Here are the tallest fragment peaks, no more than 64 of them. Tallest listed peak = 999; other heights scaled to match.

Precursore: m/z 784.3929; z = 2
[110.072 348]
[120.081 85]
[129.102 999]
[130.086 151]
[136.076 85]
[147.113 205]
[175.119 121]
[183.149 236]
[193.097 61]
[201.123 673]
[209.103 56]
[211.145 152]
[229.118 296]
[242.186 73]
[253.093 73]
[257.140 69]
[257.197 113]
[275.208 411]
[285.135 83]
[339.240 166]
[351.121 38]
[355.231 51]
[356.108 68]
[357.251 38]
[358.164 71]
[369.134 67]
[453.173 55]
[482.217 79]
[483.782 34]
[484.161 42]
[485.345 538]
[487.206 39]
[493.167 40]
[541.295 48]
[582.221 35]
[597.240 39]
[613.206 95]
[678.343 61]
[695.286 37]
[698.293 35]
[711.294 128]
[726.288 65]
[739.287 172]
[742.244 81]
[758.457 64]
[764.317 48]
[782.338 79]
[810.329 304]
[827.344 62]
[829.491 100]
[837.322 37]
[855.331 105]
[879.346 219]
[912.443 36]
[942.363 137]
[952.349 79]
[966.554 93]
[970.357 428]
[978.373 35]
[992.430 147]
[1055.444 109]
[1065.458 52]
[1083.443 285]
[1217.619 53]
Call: DLEEDHAC[Carbamidomethyl]IPIKK
Chance of being right: 0.99
Other candidates: -
Elemental formula: C67H110N18O23S
Calculated mass: 1566.7712 Da
Error: +0.0 ppm
Cleavages seen: 10 of 12
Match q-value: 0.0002
Protein match: Elongation factor 2 (Eef2, P58252)
Residues: 560-572
Protein's organism: Mus musculus
Order taken from the database: D1-L2, P10-I11
Fragment annotation: 110.072 (H immonium); 129.102 (y(1)-H2O); 130.086 (y(1)-NH3); 147.113 (y(1)); 183.149 (int(IP-CO)); 201.123 (a(2)); 209.103 (int(HA)); 211.145 (int(IP)); 229.118 (b(2)); 242.186 (int(IK)); 253.093 (int(DH)); 257.197 (y(2)-H2O); 275.208 (y(2)); 339.240 (int(PIK)); 358.164 (b(3)); 369.134 (int(HAC[Carbamidomethyl])); 453.173 (int(EDHA)); 482.217 (int(HAC[Carbamidomethyl]I)); 483.782 (y(8)++); 484.161 (int(DHAC[Carbamidomethyl])); 485.345 (y(4)); 487.206 (b(4)); 541.295 (y(9)++); 711.294 (a(6)); 739.287 (b(6)); 758.457 (y(6)); 810.329 (b(7)); 829.491 (y(7)); 942.363 (a(8)); 952.349 (b(8)-H2O); 966.554 (y(8)); 970.357 (b(8)); 1055.444 (a(9)); 1083.443 (b(9))

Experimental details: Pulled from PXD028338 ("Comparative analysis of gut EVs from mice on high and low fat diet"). The biological material was derived from Mus musculus. Sample details: material: small intestine-derived extracellular vesicles; treatment: high-fat diet; extract: ultracentrifugation and sucrose cushion EV pellet. Enzyme used for proteolysis: trypsin. For these measurements the instrument was Q Exactive HF.